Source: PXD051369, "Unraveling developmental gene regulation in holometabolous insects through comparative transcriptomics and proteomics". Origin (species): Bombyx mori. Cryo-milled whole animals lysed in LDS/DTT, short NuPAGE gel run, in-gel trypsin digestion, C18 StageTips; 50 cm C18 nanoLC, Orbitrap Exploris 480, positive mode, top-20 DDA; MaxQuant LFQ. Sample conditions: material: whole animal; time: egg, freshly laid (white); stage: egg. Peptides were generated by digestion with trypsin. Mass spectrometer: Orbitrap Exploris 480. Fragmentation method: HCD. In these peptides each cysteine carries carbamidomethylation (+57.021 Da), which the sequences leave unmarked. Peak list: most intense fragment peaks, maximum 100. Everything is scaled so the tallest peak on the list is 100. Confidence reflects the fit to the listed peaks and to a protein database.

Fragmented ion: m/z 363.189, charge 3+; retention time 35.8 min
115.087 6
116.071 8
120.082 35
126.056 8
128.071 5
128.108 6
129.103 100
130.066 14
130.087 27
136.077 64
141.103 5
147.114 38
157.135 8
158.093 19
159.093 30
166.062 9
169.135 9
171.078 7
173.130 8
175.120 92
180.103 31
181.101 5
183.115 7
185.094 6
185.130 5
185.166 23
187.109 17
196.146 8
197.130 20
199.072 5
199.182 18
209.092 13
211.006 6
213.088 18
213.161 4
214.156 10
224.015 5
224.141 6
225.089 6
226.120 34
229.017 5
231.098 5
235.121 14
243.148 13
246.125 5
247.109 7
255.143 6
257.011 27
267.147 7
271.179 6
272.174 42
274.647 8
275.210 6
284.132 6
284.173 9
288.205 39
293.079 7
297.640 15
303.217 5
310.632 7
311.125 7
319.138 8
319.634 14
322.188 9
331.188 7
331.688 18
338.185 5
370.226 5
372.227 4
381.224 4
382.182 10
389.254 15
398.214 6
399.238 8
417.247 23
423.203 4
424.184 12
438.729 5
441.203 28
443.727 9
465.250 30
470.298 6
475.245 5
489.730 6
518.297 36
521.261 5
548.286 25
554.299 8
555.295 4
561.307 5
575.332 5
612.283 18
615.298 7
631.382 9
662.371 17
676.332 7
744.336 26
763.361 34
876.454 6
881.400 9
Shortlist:
1. NPDVSWNKK [90%]
Modifications: none
Chemical formula: C48H74N14O15
Matched intensity: 19%
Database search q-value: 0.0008
Observed mass: 1086.545 Da
Assignments: y1 +K (147.114); y2 +K (275.210); y3 +N (389.254); y4 +W (575.332); y5 +S (662.371); y5²⁺ (331.688); y6²⁺ +V (381.224); y7 +D (876.454); y7²⁺ (438.729); y1-H2O (129.103); y1-NH3 (130.087); y3-NH3 (372.227); imm W (159.093)